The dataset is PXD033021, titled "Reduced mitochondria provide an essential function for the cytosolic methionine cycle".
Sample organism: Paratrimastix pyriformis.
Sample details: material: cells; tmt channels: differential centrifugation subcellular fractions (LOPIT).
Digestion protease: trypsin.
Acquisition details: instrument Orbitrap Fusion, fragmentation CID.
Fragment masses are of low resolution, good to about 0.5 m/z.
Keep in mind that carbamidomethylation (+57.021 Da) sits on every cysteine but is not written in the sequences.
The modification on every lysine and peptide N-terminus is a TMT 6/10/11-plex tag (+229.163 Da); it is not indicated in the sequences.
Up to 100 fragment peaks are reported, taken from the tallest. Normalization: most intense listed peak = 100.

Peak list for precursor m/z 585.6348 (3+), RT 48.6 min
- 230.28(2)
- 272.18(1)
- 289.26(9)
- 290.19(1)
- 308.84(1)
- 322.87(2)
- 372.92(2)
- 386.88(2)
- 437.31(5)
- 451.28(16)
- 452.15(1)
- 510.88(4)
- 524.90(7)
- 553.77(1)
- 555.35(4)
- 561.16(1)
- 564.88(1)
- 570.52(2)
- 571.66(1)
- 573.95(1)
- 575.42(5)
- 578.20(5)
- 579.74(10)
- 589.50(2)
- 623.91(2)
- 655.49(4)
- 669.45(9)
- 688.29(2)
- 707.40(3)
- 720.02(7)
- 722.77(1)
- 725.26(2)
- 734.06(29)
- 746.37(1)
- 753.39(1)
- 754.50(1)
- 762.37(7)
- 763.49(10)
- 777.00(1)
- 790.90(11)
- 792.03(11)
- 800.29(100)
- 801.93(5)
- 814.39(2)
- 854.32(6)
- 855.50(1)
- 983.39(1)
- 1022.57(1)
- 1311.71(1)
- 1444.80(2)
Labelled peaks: 289.26 -> y3; 578.20 -> y5; 707.40 -> y6; 854.32 -> y7; 983.39 -> y8; 386.88 -> b3++; 451.28 -> b4++; 524.90 -> b5++; 589.50 -> b6++; 669.45 -> b7++; 734.06 -> b8++; 762.37 -> b9++; 790.90 -> b10++; 579.74 -> precursor-H2O+++; 855.50 -> y7 isotope
Suggested sequence: GKQEFECEGGR
Posterior probability: 99%
Precursor error: +0.1 ppm
Explained intensity: 38%
Backbone bonds with an ion: 8 of 10
Protein's organism: Paratrimastix pyriformis
Measured neutral mass: 1753.883 Da
Stretches of unproven order: G1-Q3